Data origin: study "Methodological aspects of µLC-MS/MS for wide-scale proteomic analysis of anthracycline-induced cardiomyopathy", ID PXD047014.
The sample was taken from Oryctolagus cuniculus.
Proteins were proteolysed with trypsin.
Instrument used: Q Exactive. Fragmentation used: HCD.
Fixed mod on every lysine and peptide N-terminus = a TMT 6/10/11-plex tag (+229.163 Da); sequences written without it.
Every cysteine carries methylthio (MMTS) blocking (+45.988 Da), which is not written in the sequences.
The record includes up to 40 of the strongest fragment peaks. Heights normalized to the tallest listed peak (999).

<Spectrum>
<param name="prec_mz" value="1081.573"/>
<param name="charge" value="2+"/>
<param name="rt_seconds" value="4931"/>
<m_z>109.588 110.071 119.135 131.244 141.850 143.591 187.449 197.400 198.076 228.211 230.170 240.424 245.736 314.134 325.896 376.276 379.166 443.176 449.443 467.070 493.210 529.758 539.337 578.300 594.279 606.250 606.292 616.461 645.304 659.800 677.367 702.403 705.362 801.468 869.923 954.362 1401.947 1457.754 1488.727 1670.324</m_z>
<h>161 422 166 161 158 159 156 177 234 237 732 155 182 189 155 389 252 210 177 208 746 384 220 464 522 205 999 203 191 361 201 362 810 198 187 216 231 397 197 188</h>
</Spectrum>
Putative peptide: CNLVPTDEITVYYK
Certainty: 0.99
Formula: C92[13C]8H158N18[15N]2O28S2
Monoisotopic mass: 2161.1205 Da
Bonds covered: 8 of 13
Residues whose order the peaks leave open: P5-T10
Peak assignments: 230.170 tag ion; 314.134 internal-PTD; 376.276 y1; 379.166 b1; 443.176 internal-PTDE; 493.210 b2; 539.337 y2; 578.300 a3; 606.292 b3; 677.367 a4; 702.403 y3; 705.362 b4; 801.468 y4; 1457.754 y10